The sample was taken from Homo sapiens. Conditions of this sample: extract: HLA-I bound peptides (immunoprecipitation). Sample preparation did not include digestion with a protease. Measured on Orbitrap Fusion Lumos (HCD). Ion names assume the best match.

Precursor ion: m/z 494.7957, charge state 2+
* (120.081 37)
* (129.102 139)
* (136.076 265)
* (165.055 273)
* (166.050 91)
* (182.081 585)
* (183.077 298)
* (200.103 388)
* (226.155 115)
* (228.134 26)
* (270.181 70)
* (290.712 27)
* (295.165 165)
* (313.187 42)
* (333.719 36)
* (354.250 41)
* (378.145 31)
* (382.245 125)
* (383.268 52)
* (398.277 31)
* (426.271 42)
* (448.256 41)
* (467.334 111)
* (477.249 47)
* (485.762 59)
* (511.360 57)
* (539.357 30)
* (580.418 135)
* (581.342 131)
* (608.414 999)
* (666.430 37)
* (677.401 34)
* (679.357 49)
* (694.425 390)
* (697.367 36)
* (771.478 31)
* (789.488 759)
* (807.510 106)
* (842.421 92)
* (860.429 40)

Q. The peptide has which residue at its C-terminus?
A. Y = tyrosine.

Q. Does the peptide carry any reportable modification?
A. No, none to report.

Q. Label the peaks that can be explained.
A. 136.08: Y immonium, 182.08: y1, 183.08: b2-NH3, 200.10: b2, 226.16: int(PK), 270.18: int(GVL), 295.17: y2, 382.25: int(PKGV), 383.27: int(GVLL), 398.28: int(KGVL), 581.34: b6, 608.41: int(PKGVLL), 666.43: a7, 677.40: b7-NH3, 694.43: b7, 789.49: y7, 807.51: b8

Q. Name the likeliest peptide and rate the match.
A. AQPKGVLLY (99%)

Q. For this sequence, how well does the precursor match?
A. The computed m/z is 494.7949; the error is therefore +1.5 ppm.

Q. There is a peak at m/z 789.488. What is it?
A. It is y7 at m/z 789.488: the last 7 residues (PKGVLLY), charge 1+.